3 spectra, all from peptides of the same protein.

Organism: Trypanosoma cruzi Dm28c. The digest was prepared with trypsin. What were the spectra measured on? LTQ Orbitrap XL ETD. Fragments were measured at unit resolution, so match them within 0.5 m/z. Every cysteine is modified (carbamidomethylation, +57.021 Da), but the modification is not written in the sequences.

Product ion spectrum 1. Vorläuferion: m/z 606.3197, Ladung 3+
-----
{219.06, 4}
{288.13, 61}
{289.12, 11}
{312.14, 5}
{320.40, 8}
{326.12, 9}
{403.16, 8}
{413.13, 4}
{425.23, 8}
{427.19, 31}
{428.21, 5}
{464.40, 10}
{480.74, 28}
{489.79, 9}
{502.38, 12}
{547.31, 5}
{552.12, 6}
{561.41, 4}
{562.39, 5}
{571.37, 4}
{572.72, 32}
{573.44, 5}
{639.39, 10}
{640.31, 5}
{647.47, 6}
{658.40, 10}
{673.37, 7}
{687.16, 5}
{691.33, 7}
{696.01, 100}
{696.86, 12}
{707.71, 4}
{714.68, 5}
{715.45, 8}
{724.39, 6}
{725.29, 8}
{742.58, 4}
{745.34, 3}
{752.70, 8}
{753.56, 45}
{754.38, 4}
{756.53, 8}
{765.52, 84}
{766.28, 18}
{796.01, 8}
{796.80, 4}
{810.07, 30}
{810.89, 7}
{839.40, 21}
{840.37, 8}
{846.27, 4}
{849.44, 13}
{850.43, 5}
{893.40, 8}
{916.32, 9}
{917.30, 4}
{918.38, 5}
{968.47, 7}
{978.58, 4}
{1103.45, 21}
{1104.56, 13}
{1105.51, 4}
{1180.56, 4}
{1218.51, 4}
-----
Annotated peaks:
y2 +LR	288.13
y3 +D	403.16
y4 +V	502.38
y5 +H	639.39
y7 +PL	849.44
y7(2+)	425.23
y8 +E	978.58
y8(2+)	489.79
y9(2+) +D	547.31
y10 +S	1180.56
y11(2+) +L	647.47
y12(2+) +P	696.01
y12(3+)	464.40
y13(2+) +D	753.56
y14(2+) +L	810.07
y15(3+) +P	572.72
b3 +TPL	312.14
b4 +D	427.19
b7 +PLS	724.39
b8 +D	839.40
b9 +E	968.47
b12(2+) +PLH	658.40
b14(2+) +VD	765.52
y8-H2O(2+)	480.74
b14-H2O(2+)	756.53
b4+i	428.21
y5+i	640.31
b8+i	840.37
y7+i	850.43
What it could be: {"TPLDPLSDEPLHVDLR": "99%"}

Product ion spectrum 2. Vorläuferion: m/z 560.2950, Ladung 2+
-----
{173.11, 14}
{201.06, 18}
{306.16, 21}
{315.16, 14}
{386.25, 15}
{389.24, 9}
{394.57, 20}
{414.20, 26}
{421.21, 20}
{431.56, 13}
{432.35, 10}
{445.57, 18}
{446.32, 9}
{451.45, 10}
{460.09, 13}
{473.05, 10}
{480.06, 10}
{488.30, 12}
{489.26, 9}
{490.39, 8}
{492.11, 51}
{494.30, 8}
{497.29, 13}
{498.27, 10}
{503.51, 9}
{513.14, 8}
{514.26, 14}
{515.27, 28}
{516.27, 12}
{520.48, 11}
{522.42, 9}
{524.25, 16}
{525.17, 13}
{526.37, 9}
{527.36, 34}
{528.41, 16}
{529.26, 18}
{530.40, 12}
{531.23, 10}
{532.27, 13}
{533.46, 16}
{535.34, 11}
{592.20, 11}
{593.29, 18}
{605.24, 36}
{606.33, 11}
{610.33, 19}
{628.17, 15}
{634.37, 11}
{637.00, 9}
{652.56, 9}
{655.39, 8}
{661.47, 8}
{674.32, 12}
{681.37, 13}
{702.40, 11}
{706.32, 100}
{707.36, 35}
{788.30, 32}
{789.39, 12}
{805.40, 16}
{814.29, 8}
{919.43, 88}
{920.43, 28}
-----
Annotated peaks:
y2 +MR	306.16
y3 +D	421.21
y4 +A	492.11
y5 +L	605.24
y6 +T	706.32
y7 +V	805.40
y8 +N	919.43
b2 +TV	201.06
b3 +N	315.16
b4 +V	414.20
b5 +T	515.27
b5-H2O	497.29
b6-H2O	610.33
b7-H2O	681.37
a2	173.11
a4	386.25
b5+i	516.27
y5+i	606.33
y6+i	707.36
y8+i	920.43
What it could be: {"TVNVTLADMR": "99%"}

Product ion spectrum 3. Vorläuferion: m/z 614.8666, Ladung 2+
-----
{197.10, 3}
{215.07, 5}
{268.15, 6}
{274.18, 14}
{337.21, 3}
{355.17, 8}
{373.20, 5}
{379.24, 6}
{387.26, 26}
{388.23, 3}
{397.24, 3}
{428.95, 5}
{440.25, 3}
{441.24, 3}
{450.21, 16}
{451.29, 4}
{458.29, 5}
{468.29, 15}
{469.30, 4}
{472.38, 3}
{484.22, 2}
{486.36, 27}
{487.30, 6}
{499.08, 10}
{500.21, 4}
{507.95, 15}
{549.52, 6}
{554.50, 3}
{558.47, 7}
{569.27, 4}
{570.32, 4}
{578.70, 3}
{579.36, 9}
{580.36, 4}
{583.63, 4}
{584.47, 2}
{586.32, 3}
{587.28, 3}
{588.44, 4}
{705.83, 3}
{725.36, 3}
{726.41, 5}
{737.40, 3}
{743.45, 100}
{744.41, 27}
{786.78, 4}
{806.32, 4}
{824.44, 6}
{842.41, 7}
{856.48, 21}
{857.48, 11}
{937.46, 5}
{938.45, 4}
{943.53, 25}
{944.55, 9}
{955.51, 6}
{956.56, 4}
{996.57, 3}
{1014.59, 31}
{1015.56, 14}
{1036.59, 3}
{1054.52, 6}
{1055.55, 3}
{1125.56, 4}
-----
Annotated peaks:
y2 +VR	274.18
y3 +I	387.26
y4 +V	486.36
y6 +EQ	743.45
y7 +I	856.48
y8 +S	943.53
y8(2+)	472.38
y9 +A	1014.59
y9(2+)	507.95
b2 +LT	215.07
b4 +AS	373.20
b8	842.41
b9 +I	955.51
b10 +V	1054.52
y9-H2O	996.57
y9-H2O(2+)	499.08
b2-H2O	197.10
b3-H2O	268.15
b4-H2O	355.17
b8-H2O	824.44
b9-H2O	937.46
b10-H2O	1036.59
a5	458.29
b5-H2O or y4-H2O	468.29
y3+i	388.23
y4+i	487.30
y6+i	744.41
y7+i	857.48
y8+i	944.55
b9+i	956.56
y9+i	1015.56
b10+i	1055.55
What it could be: {"LTASIEQVIVR": "99%"}

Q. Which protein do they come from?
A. Uncharacterized protein (TCDM_08062, V5D922).

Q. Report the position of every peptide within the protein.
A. TPLDPLSDEPLHVDLR (47-62), TVNVTLADMR (776-785), LTASIEQVIVR (898-908).

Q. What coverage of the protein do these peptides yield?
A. Out of 955 residues, 37; that is 4%.